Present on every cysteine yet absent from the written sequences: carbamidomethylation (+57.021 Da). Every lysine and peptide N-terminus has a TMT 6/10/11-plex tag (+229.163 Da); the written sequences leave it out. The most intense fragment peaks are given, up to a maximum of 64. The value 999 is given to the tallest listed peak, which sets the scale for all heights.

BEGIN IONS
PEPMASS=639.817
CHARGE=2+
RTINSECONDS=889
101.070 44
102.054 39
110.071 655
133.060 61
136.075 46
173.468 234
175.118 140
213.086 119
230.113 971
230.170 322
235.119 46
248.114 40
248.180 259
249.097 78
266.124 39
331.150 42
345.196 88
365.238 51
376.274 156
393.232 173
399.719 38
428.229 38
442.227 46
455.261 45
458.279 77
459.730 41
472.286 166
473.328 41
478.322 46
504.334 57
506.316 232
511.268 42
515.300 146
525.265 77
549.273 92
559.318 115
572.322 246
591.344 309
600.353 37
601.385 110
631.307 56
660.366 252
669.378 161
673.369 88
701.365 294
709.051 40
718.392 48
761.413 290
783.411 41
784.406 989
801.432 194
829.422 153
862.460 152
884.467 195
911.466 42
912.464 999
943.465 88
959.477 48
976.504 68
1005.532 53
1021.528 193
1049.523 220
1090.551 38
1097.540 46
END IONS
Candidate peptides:
- YIYDQHPN	very high, 99%
PTMs: only the fixed ones
Elemental formula: C56[13C]4H84N13[15N]O17
Theoretical neutral mass: 1277.6243 Da
Bonds covered: 7 of 7
Protein: glutamine--fructose-6-phosphate transaminase (isomerizing) (CTHT_0003740, G0RZP9)
Protein positions: 199-206
Organism: Chaetomium thermophilum
Identified fragments: 912.46 (b5); 784.41 (b4); 230.11 (y2); 110.07 (immonium H); 230.17 (whole tag); 506.32 (b2); 1049.52 (b6); 884.47 (a5); 1021.53 (a6); 393.23 (b1); 669.38 (b3); 213.09 (y2-NH3); 525.27 (b6^2+); 133.06 (y1); 631.31 (precursor-NH3^2+); 365.24 (a1); 136.08 (immonium Y); 478.32 (a2); 235.12 (int(HP)); 101.07 (immonium Q); 266.12 (int(QH))

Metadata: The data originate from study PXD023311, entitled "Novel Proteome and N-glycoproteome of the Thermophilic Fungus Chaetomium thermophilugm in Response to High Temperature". Taxonomy: Thermochaetoides thermophila. Recorded for this sample: strain: CGMCC 3.17990; material: mycelium; medium: CCM medium; time: 3 days growth; temperature: 30, 50 and 55 °C mixed in one TMT set; fraction: 10. The proteins underwent trypsin digestion. Recorded with HCD fragmentation (instrument: Q Exactive Plus).